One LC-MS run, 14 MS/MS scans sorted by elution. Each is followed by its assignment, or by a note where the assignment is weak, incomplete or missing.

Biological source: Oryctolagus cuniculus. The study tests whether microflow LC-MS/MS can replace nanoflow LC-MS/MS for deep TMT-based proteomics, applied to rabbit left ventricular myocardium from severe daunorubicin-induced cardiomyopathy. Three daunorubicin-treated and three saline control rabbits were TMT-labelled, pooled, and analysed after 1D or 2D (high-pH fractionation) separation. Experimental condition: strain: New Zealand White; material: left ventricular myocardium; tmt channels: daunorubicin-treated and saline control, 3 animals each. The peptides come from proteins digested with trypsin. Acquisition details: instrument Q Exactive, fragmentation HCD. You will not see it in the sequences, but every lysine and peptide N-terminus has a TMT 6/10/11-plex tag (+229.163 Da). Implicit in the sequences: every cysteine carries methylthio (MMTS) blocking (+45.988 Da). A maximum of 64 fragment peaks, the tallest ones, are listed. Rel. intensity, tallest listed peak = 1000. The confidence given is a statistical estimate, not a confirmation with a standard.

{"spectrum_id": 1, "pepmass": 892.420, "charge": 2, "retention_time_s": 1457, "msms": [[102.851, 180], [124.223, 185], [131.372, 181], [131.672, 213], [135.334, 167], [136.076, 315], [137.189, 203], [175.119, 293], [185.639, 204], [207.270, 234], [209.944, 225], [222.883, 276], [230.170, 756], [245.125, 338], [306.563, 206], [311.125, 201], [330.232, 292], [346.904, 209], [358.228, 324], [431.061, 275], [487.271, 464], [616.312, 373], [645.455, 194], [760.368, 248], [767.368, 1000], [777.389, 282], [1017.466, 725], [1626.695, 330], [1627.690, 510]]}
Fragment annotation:
- 767.37: y7
- 230.17: whole tag
- 1017.47: b7
- 487.27: b2
- 616.31: b3
- 245.13: y2-NH3
- 358.23: b1
- 136.08: Imm-Y
- 175.12: y1
- 330.23: a1
- 760.37: b5
Proposed peptide: QEESGQEPSSAYSR - 0.90

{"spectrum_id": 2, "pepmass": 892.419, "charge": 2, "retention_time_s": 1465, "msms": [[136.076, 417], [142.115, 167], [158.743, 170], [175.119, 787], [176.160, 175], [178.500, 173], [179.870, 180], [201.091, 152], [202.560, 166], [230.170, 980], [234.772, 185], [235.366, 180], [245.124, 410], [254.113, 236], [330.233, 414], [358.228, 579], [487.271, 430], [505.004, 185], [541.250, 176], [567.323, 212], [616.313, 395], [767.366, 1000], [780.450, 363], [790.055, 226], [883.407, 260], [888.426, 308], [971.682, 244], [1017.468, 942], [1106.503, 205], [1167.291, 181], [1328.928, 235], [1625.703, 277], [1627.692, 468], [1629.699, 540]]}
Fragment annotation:
- 767.37: y7
- 230.17: whole tag
- 1017.47: b7
- 175.12: y1
- 358.23: b1
- 487.27: b2
- 136.08: Imm-Y
- 330.23: a1
- 245.12: y2-NH3
- 616.31: b3
- 888.43: b6
- 883.41: precursor-H2O²⁺
- 541.25: y10²⁺
Proposed peptide: QEESGQEPSSAYSR - 0.90

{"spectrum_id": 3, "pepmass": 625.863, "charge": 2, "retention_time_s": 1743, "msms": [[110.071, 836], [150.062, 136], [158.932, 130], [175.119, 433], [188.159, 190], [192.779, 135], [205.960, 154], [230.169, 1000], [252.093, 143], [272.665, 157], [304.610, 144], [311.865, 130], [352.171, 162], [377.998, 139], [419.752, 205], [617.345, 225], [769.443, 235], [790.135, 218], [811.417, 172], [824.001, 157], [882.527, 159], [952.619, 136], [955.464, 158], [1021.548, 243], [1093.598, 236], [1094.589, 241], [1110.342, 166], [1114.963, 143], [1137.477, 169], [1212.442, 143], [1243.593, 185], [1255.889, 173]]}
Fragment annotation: nothing assigned
Proposed peptide: none found

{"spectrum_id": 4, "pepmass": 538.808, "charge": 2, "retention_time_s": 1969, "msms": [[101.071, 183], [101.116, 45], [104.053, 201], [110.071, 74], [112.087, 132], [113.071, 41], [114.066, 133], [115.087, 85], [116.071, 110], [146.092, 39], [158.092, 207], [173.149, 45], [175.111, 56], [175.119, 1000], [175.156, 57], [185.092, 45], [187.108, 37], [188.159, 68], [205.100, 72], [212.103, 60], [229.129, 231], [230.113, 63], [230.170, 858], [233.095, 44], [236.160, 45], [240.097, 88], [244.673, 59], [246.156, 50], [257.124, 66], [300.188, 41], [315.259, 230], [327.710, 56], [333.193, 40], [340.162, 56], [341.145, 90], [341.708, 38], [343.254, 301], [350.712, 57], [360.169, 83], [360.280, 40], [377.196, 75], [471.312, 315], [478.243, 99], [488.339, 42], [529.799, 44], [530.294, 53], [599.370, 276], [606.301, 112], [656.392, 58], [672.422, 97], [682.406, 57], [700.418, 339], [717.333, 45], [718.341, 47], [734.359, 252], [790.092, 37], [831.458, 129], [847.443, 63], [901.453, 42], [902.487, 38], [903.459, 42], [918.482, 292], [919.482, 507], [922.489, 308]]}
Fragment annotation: nothing assigned
Proposed peptide: unknown

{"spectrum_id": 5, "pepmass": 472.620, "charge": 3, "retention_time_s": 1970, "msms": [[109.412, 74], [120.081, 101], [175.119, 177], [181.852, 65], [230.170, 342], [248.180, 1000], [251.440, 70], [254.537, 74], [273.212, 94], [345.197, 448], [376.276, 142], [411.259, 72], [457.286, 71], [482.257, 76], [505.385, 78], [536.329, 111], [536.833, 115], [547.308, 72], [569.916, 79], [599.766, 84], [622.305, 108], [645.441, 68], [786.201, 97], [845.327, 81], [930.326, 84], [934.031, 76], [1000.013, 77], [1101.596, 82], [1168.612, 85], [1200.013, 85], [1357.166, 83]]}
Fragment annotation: nothing assigned
Proposed peptide: not identified

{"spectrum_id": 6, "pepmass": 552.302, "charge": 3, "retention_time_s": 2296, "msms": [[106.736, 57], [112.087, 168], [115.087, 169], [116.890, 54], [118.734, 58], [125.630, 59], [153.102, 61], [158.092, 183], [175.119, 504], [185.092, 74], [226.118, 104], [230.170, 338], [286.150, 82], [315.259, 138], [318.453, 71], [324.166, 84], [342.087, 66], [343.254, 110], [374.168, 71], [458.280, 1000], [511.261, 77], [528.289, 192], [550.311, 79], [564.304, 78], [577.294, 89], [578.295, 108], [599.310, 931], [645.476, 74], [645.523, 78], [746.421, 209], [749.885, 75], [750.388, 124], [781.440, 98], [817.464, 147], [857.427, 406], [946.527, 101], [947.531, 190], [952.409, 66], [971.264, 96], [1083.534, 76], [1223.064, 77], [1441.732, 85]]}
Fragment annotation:
- 458.28: b2
- 599.31: y10²⁺
- 175.12: y1
- 857.43: y7
- 230.17: whole tag
- 528.29: y4
- 158.09: y1-NH3
- 112.09: Imm-R-NH3
- 315.26: a1
- 343.25: b1
- 226.12: int. PQ
- 781.44: b5-NH3
- 286.15: y2-NH3
- 564.30: b8²⁺
- 511.26: y4-NH3
- 1083.53: y9-NH3
- 185.09: int. PS
Proposed peptide: IDPSRPMTPQQR - 0.85

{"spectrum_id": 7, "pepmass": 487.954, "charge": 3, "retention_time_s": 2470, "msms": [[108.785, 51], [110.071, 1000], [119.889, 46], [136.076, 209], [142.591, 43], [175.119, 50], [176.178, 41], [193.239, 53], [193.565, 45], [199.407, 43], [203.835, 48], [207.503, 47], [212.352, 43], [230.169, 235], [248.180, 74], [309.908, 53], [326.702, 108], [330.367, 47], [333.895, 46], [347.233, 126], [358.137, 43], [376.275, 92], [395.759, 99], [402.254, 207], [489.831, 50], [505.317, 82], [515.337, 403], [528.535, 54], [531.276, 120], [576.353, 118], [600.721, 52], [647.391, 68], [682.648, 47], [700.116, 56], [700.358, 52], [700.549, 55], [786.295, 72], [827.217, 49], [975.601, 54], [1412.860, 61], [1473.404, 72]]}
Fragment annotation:
- 110.07: Imm-H
- 515.34: b3
- 230.17: whole tag
- 136.08: Imm-Y
- 402.25: b2
- 576.35: y3
- 326.70: b4²⁺
- 376.28: y1
- 505.32: y2
- 647.39: y4
Proposed peptide: TALHYAAEK - 0.95

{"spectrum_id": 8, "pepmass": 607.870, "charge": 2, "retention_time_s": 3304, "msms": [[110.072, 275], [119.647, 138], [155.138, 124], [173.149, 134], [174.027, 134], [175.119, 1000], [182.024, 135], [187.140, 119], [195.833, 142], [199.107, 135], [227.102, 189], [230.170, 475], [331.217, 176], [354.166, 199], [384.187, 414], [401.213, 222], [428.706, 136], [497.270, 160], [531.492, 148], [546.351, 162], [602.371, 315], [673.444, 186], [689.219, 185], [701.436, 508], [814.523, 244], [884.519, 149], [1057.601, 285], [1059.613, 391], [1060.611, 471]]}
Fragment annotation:
- 175.12: y1
- 701.44: b5
- 230.17: whole tag
- 384.19: y3-NH3
- 602.37: b4
- 814.52: b6
- 401.21: y3
- 227.10: int. PE
- 673.44: a5
- 331.22: b1
- 497.27: y4-NH3
- 884.52: y8
- 199.11: int. PE-CO
Proposed peptide: TLTGVLPER - 0.75

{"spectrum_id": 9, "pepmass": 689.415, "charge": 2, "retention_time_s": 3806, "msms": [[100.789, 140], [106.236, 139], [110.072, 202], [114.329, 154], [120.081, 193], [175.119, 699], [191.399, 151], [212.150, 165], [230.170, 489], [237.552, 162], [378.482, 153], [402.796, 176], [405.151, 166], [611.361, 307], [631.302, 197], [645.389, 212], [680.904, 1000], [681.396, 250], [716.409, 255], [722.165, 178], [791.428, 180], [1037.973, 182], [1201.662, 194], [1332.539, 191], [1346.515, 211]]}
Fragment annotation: nothing assigned
Proposed peptide: no confident match

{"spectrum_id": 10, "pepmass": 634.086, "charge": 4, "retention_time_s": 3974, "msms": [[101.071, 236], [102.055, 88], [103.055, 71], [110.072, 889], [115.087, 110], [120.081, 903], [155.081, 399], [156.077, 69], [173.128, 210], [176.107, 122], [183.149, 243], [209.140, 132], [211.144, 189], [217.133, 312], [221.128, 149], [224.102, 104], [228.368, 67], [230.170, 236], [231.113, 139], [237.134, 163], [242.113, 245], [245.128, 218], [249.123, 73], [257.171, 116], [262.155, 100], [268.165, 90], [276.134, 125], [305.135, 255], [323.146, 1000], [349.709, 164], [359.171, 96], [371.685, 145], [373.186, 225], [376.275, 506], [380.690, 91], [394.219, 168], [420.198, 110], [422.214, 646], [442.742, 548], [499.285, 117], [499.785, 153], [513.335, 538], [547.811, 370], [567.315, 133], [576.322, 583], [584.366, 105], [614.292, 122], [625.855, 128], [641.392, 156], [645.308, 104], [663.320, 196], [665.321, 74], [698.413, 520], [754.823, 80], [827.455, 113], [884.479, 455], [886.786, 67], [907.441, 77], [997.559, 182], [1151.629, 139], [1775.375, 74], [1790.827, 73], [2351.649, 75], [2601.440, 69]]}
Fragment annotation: nothing assigned
Proposed peptide: no reliable match

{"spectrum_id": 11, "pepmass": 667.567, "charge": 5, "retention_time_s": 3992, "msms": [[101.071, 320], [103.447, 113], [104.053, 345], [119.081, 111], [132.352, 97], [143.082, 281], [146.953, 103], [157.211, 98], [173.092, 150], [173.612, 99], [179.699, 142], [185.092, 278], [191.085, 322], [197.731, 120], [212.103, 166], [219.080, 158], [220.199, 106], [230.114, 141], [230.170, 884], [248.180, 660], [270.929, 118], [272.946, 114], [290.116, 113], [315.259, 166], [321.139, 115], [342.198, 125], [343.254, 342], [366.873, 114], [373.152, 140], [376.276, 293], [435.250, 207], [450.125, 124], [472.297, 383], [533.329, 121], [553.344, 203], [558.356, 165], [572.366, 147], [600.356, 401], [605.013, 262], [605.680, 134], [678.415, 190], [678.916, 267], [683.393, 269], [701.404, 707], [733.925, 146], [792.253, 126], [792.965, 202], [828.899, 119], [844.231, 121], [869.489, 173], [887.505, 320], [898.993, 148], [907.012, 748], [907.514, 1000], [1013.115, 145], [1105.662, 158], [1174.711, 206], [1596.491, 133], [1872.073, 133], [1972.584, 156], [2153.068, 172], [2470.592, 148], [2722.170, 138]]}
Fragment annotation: nothing assigned
Proposed peptide: unidentified

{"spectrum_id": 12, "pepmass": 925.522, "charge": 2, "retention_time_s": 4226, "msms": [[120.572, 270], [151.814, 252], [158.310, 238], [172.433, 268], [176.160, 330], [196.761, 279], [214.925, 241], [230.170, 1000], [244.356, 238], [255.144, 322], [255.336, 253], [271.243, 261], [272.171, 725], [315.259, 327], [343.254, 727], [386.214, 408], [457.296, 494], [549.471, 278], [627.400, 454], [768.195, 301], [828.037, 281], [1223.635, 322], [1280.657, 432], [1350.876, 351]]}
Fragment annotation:
- 230.17: whole tag
- 343.25: b1
- 272.17: y2
- 457.30: b2
- 627.40: b4
- 1280.66: y11
- 386.21: y3
- 315.26: a1
- 255.14: y2-NH3
- 1223.64: y10
Proposed peptide: LNLGPEILQQENPR - 0.90

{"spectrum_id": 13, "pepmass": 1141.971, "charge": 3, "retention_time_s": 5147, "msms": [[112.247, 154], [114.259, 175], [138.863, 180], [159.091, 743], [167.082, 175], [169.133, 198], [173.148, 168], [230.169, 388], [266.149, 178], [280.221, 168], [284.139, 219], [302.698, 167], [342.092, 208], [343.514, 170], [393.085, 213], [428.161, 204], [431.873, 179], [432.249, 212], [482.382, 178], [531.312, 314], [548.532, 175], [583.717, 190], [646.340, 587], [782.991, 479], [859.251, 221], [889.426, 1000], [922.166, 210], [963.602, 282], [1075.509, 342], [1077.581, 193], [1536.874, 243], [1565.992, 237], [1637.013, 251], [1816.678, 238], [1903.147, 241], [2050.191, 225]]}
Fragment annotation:
- 889.43: b6
- 159.09: Imm-W
- 646.34: b4
- 782.99: y12²⁺
- 230.17: whole tag
- 1075.51: b7
- 531.31: b3
- 963.60: y9
- 1903.15: y16
- 284.14: int. WP
- 432.25: b2
Proposed peptide: MAVDQDWPSVYPVAAPFKPSVVPLPVR - 0.90

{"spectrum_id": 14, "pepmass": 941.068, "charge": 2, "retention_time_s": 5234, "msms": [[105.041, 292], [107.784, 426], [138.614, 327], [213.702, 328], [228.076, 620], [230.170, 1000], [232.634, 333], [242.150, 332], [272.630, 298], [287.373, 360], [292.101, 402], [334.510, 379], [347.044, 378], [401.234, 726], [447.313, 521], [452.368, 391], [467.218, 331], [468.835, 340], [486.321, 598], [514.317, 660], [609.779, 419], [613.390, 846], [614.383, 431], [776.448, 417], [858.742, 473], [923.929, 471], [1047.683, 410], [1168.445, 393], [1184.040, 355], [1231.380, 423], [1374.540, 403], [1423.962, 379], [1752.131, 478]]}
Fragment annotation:
- 230.17: whole tag
- 613.39: b4
- 401.23: b2
- 514.32: b3
- 486.32: a3
- 447.31: y2
- 776.45: b5
- 242.15: int. GLA
Proposed peptide: GNLVYIIDFGLAK - 0.60